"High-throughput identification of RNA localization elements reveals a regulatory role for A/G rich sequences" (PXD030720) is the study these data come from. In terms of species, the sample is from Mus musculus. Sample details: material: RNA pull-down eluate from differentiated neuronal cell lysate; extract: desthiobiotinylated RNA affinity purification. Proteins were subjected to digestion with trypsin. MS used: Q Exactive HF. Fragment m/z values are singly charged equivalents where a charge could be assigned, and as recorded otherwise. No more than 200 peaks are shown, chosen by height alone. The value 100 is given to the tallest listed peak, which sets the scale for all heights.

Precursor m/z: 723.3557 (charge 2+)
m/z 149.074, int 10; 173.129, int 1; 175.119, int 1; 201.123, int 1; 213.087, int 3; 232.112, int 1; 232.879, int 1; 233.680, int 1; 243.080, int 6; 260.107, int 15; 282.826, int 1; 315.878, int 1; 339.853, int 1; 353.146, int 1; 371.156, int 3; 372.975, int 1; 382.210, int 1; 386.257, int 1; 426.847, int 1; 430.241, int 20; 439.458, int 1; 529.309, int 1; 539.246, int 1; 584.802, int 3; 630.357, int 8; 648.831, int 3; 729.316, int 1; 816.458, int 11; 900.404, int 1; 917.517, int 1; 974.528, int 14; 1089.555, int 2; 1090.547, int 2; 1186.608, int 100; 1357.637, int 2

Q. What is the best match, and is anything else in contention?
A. MQPDGTSVTVPGTR, 99%

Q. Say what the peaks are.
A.
175.119  y1
430.241  y4
529.309  y5
630.357  y6
816.458  y8
974.528  y10
1089.555  y11
1186.608  y12
260.107  b2
584.802  y12-H2O 2+
648.831  y13-H2O 2+
243.080  b2-NH3
232.112  a2
173.129  internal VT-CO
201.123  internal VT
213.087  internal PD
371.156  internal PDGT

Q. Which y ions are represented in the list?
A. y1, y4, y5, y6, y8, y10, y11 and y12.

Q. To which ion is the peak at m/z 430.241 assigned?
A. For m/z 430.241, the assignment is y4: the last 4 residues (PGTR), charge 1+.

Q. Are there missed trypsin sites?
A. No, none.

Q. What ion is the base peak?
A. m/z 1186.608, ion y12, the last 12 residues (PDGTSVTVPGTR), charge 1+.